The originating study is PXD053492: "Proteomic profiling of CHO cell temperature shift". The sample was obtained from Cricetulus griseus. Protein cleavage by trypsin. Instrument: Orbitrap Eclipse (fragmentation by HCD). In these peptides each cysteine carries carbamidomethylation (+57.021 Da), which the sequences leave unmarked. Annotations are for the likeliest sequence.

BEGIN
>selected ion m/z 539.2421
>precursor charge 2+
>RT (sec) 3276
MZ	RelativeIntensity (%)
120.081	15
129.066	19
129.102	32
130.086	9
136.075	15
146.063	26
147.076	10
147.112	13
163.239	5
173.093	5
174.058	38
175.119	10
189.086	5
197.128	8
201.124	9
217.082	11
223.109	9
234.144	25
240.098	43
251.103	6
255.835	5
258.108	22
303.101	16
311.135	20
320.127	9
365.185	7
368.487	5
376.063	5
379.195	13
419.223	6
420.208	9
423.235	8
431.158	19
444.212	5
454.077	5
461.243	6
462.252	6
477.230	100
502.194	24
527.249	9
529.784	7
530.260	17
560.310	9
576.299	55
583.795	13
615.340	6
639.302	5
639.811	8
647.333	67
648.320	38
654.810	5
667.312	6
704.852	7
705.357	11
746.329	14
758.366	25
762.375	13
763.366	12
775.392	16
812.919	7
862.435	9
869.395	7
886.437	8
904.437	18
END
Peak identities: y1 +K at 147.112, y2 +S at 234.144, y4 +GE at 420.208, y5 +G at 477.230, y6 +V at 576.299, y7 +A at 647.333, y8 +Q at 775.392, y9 +E at 904.437, b1 +(+42.01)-M at 174.058, b2 +E at 303.101, b3 +Q at 431.158, b4 +A at 502.194, y1-H2O at 129.102, y1-NH3 at 130.086, y8-NH3 at 758.366, y8-H2O++ at 379.195, y9-NH3++ at 444.212, a1 at 146.063, ES-CO internal at 189.086, ES internal at 217.082, EQ-H2O internal at 240.098, EQ internal at 258.108
ID: (+42.01)-MEQAVGGESK
Posterior probability: 90%
Other candidates: nothing close
PTMs: acetylation on the N-terminus; Calculated monoisotopic mass: 1076.4808 Da; Precursor error: -10.4 ppm; Cleavages seen: 8 of 9; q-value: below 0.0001